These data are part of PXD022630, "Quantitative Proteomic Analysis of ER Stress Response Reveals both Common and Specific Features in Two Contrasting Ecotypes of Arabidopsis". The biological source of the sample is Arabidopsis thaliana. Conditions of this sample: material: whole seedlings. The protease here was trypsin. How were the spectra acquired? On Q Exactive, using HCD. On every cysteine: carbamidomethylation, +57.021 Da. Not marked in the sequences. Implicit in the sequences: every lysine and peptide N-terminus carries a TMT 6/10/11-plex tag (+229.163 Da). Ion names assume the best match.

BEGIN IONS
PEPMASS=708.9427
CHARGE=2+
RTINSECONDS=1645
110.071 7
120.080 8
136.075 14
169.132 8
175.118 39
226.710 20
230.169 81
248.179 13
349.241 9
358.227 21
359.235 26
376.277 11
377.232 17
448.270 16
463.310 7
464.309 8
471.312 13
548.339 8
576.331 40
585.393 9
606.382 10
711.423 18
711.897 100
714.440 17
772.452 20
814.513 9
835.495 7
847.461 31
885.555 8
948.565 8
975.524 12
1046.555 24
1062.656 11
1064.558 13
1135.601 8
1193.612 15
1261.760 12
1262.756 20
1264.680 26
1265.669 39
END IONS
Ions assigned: y1 at 376.277 | y2 at 463.310 | b1 at 358.227 | b2 at 471.312 | y1-NH3 at 359.235 | intact tag at 230.169
Top candidate: QLLEVAASK
Certainty: probable, 90%
Modified residues: only the fixed ones
Elemental formula: C58[13C]8H115N13[15N]2O18
Monoisotopic mass: 1415.8754 Da
Bonds covered: 4 of 8
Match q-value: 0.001
Observed mass: 1415.871 Da
Order taken from the database: L3-A7